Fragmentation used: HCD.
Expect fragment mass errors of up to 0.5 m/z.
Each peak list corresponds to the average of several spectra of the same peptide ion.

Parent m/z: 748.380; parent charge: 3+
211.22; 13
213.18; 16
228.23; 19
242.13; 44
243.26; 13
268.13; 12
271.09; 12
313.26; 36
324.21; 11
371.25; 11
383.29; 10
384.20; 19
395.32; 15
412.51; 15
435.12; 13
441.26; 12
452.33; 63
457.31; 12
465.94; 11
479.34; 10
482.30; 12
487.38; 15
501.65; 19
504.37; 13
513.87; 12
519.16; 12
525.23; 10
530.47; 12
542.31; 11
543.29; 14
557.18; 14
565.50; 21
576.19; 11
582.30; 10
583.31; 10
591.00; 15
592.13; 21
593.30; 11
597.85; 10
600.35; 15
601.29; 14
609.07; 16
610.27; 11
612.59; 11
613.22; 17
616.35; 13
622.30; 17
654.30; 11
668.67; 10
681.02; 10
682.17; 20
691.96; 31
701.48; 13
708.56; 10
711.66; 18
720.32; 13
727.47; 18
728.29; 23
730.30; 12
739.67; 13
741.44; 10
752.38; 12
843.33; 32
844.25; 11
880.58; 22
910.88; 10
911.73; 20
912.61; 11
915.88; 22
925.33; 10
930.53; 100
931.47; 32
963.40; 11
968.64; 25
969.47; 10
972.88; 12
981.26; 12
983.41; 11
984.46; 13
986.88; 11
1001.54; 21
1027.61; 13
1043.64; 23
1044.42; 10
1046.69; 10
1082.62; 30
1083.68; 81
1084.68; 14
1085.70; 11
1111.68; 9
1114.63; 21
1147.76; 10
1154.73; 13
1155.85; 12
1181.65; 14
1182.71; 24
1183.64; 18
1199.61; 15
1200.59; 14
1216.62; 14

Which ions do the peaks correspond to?
213.18: b2+, 242.13: a3+, 371.25: b4+ or y4-H2O+, 543.29: b6+, 565.50: b12++ or y6+, 691.96: b15-H2O++, 741.44: b8-H2O+, 843.33: y8+, 844.25: y8+ 13C, 930.53: y9+ or b10+, 1001.54: b11+, 1043.64: y10+, 1114.63: y11+

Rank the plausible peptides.
VIGTATSENGAQAISDYL[Label:13C(6)]GANGK
Est. probability: 0.99